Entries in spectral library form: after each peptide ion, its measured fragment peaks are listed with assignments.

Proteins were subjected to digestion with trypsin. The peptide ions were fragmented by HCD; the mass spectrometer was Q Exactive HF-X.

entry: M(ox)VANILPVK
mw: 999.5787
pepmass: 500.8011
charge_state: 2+
masses: [110.073, 120.082, 129.104, 130.088, 136.077, 138.068, 147.115, 155.120, 175.121, 179.095, 183.115, 197.106, 199.183, 219.119, 225.101, 227.178, 247.115, 301.191, 305.187, 318.152, 343.238, 361.248, 432.278, 456.325, 468.805, 491.291, 548.362, 558.333, 559.336, 626.324, 658.405, 661.450, 754.495, 772.447, 773.452, 774.438, 775.492, 862.524, 872.509, 886.531]
heights: [999, 140, 78, 54, 40, 29, 146, 63, 152, 29, 48, 51, 277, 196, 215, 91, 50, 46, 36, 32, 192, 36, 38, 38, 49, 240, 72, 32, 56, 35, 33, 50, 113, 91, 172, 51, 200, 419, 89, 37]
label: [null, null, "y_1-H2O", "y_1-NH3", null, null, "y_1", null, null, null, "b_2-CH4SO", null, null, "a_2", null, null, "b_2", null, null, "b_3", "y_3", null, null, "y_4", "p-CH4SO 2+", null, null, null, null, null, null, null, "y_7", null, null, null, null, null, null, null]
Confidence in the match: fairly confident, 85%

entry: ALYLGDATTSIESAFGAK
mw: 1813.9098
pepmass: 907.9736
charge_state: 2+
masses: [136.077, 147.114, 157.135, 185.131, 201.090, 242.153, 249.163, 275.175, 277.158, 286.143, 303.174, 314.175, 334.180, 348.196, 405.218, 422.246, 433.284, 442.233, 449.206, 461.283, 490.307, 493.284, 520.243, 580.316, 591.282, 704.372, 709.359, 822.444, 933.532, 1010.526, 1062.559, 1111.574, 1133.602, 1182.613, 1261.663, 1297.647, 1336.654, 1354.665, 1374.744, 1467.749]
heights: [999, 47, 164, 302, 52, 103, 245, 110, 135, 58, 185, 32, 41, 648, 51, 144, 33, 54, 77, 35, 32, 78, 31, 174, 28, 29, 156, 101, 26, 232, 34, 291, 59, 162, 60, 133, 47, 511, 36, 116]
label: ["Imm-Y", "y_1", "a_2", "b_2", null, null, "internal LY-CO", "y_3", "internal LY", "internal LGD", null, null, "internal YLG", "b_3", "y_4-NH3", "y_4", "a_4", null, "internal YLGD", "b_4", null, "y_5", null, "y_6", null, "b_7", "y_7", "y_8", null, "y_10", null, "y_11", null, "y_12", null, "y_13", "y_14-H2O", "y_14", null, "y_15"]
Confidence in the match: confident, 99%